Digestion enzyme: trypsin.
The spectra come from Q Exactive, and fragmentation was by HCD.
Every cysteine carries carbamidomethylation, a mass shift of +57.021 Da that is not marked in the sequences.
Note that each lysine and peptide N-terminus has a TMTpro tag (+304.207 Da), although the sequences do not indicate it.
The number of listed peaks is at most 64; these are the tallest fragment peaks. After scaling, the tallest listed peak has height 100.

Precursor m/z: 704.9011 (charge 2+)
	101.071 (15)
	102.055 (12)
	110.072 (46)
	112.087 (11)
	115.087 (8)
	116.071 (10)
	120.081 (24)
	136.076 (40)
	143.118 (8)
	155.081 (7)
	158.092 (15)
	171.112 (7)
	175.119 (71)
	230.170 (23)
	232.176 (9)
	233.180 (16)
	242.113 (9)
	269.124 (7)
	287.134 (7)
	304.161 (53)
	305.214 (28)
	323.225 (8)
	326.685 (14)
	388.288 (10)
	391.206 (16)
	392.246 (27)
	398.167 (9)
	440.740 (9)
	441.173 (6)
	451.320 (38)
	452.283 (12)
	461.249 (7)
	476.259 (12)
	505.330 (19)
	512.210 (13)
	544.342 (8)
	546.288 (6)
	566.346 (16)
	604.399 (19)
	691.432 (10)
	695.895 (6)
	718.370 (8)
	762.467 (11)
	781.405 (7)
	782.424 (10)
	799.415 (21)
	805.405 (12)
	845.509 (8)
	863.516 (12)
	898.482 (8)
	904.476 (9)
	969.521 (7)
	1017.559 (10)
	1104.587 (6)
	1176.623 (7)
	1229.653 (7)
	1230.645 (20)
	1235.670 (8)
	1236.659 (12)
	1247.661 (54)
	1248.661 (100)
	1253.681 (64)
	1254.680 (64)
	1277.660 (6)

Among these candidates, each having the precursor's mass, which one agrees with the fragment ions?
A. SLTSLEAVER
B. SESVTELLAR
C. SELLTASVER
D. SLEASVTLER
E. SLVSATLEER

Selected: E, SLVSATLEER. The matched b and y ions number 6 for A, 3 for B, 4 for C, 6 for D and 13 for E.

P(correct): 99%
Assignments:
y1	175.119
y2	304.161
y4	546.288
y6	718.370
y7	805.405
y8	904.476
y9	1017.559
b1	392.246
b2	505.330
b3	604.399
b4	691.432
b5	762.467
b6	863.516
y1-NH3	158.092
y2-NH3	287.134
b6-H2O	845.509
p-H2O++	695.895
immonium E	102.055
immonium R-NH3	112.087
cleaved tag	305.214